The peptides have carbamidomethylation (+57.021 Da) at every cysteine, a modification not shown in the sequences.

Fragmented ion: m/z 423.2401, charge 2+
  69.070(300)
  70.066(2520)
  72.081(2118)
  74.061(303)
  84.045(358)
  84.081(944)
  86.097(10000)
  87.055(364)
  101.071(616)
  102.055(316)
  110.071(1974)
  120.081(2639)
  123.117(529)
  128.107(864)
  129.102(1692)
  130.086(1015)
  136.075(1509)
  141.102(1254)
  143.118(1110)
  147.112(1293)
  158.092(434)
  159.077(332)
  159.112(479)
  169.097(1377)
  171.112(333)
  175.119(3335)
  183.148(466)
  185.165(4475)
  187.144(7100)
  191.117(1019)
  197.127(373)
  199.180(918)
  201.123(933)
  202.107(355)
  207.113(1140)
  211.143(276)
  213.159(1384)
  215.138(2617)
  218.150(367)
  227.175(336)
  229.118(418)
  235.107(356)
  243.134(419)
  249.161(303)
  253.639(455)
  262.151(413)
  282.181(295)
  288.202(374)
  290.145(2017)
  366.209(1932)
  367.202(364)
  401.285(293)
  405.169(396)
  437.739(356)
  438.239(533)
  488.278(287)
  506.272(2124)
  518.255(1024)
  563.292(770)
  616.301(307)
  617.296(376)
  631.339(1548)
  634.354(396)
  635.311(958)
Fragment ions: 74.061 -> a1 | 86.097 -> immonium L/I | 158.092 -> y1-NH3 | 175.119 -> y1 | 187.144 -> a2 | 197.127 -> b2-H2O | 215.138 -> b2 | 290.145 -> y2 | 405.169 -> y3 | 518.255 -> y4 | 631.339 -> y5
Leading candidate: TLIIDDR, probability 0.95
Theoretical neutral mass: 844.4654 Da | Precursor mass error: +0.3 ppm | Matched intensity: 38% | Bond coverage: 5 of 6 | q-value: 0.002 | Protein: [Pyruvate dehydrogenase [acetyl-transferring]]-phosphatase 2, mitochondrial (Pdp2, Q504M2) | Protein positions: 334-340 | Taxon: Mus musculus | Neutral mass: 844.466 Da

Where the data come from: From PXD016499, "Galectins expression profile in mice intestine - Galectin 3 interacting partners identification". The sample was prepared from Mus musculus. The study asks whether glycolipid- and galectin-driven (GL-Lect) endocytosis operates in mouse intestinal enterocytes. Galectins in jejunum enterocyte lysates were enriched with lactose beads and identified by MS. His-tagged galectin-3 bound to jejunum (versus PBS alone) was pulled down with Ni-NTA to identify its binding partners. Experimental condition: strain: C57BL/6; material: jejunum enterocytes. For digestion, trypsin was used. MS/MS fragmentation: HCD.